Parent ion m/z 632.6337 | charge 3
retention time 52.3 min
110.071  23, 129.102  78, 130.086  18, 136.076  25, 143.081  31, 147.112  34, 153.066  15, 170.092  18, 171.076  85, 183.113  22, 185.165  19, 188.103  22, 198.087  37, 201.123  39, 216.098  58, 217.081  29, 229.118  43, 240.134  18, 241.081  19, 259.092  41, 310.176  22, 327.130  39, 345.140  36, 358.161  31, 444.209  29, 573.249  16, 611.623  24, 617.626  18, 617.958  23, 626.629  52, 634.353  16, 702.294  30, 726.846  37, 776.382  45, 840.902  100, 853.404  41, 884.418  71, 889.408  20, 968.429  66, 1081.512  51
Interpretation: [+57.0215]-ASEVEEILDGNDEKYK
Confidence: 90%
Lower-ranked matches: none in contention
Modifications: carbamidomethylation on the N-terminus
Elemental formula: C80H126N20O33
Calculated monoisotopic mass: 1894.8796 Da
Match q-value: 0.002
Protein match: SWI/SNF-related matrix-associated actin-dependent regulator of chromatin subfamily B member 1 (SMARCB1, Q12824)
Residues: 93-108
Species: Homo sapiens
Assignments: 147.112 y1 +K; 310.176 y2 +Y; 853.404 y7; 968.429 y8 +D; 1081.512 y9 +L; 726.846 y12^2 +EEI; 776.382 y13^2 +V; 840.902 y14^2 +E; 884.418 y15^2 +S; 216.098 b2 +[+57.0215]-AS; 345.140 b3 +E; 444.209 b4 +V; 573.249 b5 +E; 702.294 b6 +E; 129.102 y1-H2O; 130.086 y1-NH3; 198.087 b2-H2O; 327.130 b3-H2O; 188.103 a2; 626.629 precursor-H2O^3; 201.123 int(EV-CO); 217.081 int(SE); 229.118 int(EV); 241.081 int(EE-H2O); 259.092 int(EE); 358.161 int(EVE); 136.076 immonium Y

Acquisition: Derived from Homo sapiens. Experimental condition: strain: Expi293F; material: purified recombinant PBAF complex bound to acetylated nucleosome; treatment: DSS cross-linking with ADP-BeF3. The protein sample was treated with trypsin for digestion. The fragmentation method was HCD, and the measurements were made on Q Exactive.